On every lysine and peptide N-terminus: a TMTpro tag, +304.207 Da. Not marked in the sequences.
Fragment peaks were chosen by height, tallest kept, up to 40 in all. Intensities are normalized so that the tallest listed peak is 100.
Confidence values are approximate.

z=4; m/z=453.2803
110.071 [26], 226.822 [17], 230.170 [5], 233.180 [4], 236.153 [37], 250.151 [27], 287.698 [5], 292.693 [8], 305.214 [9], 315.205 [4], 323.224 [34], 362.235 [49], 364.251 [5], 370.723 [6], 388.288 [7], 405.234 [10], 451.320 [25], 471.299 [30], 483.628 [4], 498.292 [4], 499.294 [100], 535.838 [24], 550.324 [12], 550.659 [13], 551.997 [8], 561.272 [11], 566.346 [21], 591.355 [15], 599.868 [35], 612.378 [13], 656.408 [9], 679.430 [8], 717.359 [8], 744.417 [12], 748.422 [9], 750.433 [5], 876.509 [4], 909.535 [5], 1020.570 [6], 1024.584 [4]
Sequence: HLGVLVFQIPVQR (confidence 0.90)
Modified residues: only the fixed ones
Molecular formula: C79[13C]7H141N21[15N]2O19
Mass error: -1.6 ppm
Share of listed intensity explained: 43%
Backbone bonds with an ion: 5 of 12
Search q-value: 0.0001
Source protein: Sensory/regulatory protein RpfC (AZI87_08335, A0A162GY50)
Position in protein: 261-273
Organism: Bdellovibrio bacteriovorus
Order not shown by the fragments: H1-G3, L5-F7, P10-R13
Labelled peaks: 110.071: imm(H) | 250.151: y4^2 | 305.214: whole tag | 370.723: y6^2 | 499.294: y4 | 535.838: b7^2 | 550.324: y9^2 | 591.355: b8-NH3^2 | 599.868: b8^2 | 612.378: b3 | 656.408: b9^2

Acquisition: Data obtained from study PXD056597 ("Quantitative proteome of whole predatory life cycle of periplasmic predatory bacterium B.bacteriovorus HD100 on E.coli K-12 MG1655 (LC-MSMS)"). The sample originates from Bdellovibrio bacteriovorus HD100. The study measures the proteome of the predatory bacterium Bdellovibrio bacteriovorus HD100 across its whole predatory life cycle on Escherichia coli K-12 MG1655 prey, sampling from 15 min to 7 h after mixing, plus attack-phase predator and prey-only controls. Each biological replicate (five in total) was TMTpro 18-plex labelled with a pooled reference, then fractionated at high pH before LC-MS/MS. Proteolytic enzyme: trypsin. What were the spectra measured on? Orbitrap Fusion Lumos.